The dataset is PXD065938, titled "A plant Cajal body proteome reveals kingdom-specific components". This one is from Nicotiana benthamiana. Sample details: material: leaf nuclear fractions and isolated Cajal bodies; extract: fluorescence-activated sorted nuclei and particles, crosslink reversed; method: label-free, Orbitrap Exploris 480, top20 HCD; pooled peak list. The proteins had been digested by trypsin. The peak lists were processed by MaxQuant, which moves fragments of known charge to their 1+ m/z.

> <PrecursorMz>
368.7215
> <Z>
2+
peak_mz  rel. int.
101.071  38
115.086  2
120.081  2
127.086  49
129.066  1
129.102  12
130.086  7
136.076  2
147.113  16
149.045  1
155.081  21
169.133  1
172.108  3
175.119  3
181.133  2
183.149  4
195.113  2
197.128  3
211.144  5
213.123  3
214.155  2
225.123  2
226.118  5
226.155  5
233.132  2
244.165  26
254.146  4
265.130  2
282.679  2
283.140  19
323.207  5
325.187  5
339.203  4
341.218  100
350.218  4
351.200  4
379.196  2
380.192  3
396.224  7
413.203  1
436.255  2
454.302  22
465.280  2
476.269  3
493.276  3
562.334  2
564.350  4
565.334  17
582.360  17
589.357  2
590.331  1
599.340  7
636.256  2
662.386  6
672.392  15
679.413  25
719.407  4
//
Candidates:
1. GPQLPPK - 0.95
Modified residues: none; Monoisotopic mass: 735.4279 Da; Mass error: +0.7 ppm; Bond coverage: 6 of 6; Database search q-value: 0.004
Ion assignments: 101.071 is Q immonium, 127.086 is a2, 129.102 is y1-H2O, 130.086 is y1-NH3, 147.113 is y1, 155.081 is b2, 183.149 is int. LP-CO, 195.113 is int. PP, 211.144 is int. LP, 226.118 is int. PQ, 226.155 is y2-H2O, 244.165 is y2, 265.130 is b3-H2O, 283.140 is b3, 323.207 is y3-H2O, 339.203 is int. PQL, 341.218 is y3, 379.196 is b4-NH3, 396.224 is b4, 436.255 is int. PQLP, 454.302 is y4, 465.280 is a5, 493.276 is b5, 562.334 is a6, 565.334 is y5-NH3, 582.360 is y5, 590.331 is b6, 662.386 is y6-NH3, 679.413 is y6